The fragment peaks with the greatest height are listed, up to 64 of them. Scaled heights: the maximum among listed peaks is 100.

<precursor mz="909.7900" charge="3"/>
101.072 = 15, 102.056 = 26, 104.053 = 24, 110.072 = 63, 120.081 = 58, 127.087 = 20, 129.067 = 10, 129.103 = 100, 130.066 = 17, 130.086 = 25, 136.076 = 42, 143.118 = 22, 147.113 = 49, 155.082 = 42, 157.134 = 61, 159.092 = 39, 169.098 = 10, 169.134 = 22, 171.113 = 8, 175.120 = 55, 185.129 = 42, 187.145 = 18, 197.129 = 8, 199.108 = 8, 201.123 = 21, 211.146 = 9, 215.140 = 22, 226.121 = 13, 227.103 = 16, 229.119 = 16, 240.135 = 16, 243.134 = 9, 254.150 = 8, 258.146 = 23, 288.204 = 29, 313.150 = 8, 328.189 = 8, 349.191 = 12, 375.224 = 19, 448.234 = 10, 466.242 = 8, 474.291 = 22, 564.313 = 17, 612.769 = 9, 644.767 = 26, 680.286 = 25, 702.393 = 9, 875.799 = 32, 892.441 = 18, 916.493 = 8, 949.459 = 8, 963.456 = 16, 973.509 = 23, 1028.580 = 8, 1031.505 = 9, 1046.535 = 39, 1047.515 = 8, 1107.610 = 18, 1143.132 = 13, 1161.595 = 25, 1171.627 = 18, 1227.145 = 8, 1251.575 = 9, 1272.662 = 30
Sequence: AIANYEKTSGSEMALSTGDVVEVVEK
Certainty: 90%
Molecular formula: C116H191N29O44S | Calculated monoisotopic mass: 2726.3320 Da | Precursor error: +5.9 ppm | Intensity explained: 37%
Annotation:
101.072 = 15 (n/a), 102.056 = 26 (E immonium), 104.053 = 24 (M immonium), 110.072 = 63 (n/a), 120.081 = 58 (n/a), 127.087 = 20 (n/a), 129.067 = 10 (n/a), 129.103 = 100 (y1-18), 130.066 = 17 (y2-17^2), 130.086 = 25 (y1-17), 136.076 = 42 (Y immonium), 143.118 = 22 (n/a), 147.113 = 49 (y1), 155.082 = 42 (n/a), 157.134 = 61 (a2), 159.092 = 39 (n/a), 169.098 = 10 (n/a), 169.134 = 22 (n/a), 171.113 = 8 (n/a), 175.120 = 55 (n/a), 185.129 = 42 (b2), 187.145 = 18 (n/a), 197.129 = 8 (n/a), 199.108 = 8 (n/a), 201.123 = 21 (n/a), 211.146 = 9 (n/a), 215.140 = 22 (n/a), 226.121 = 13 (n/a), 227.103 = 16 (n/a), 229.119 = 16 (n/a), 240.135 = 16 (n/a), 243.134 = 9 (n/a), 254.150 = 8 (n/a), 258.146 = 23 (y2-18), 288.204 = 29 (n/a), 313.150 = 8 (n/a), 328.189 = 8 (n/a), 349.191 = 12 (n/a), 375.224 = 19 (y3), 448.234 = 10 (n/a), 466.242 = 8 (n/a), 474.291 = 22 (y4), 564.313 = 17 (n/a), 612.769 = 9 (n/a), 644.767 = 26 (n/a), 680.286 = 25 (n/a), 702.393 = 9 (y6), 875.799 = 32 (n/a), 892.441 = 18 (n/a), 916.493 = 8 (y8), 949.459 = 8 (n/a), 963.456 = 16 (n/a), 973.509 = 23 (y9), 1028.580 = 8 (n/a), 1031.505 = 9 (n/a), 1046.535 = 39 (n/a), 1047.515 = 8 (n/a), 1107.610 = 18 (n/a), 1143.132 = 13 (n/a), 1161.595 = 25 (y11), 1171.627 = 18 (n/a), 1227.145 = 8 (n/a), 1251.575 = 9 (b12), 1272.662 = 30 (n/a)

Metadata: Source organism: Homo sapiens. Conditions of this sample: material: peripheral blood mononuclear cells; treatment: inflammatory stimulation; extract: cytoplasmic protein fraction; method: Q Exactive, shotgun LC-MS/MS. The protease here was trypsin. Fragmented using HCD.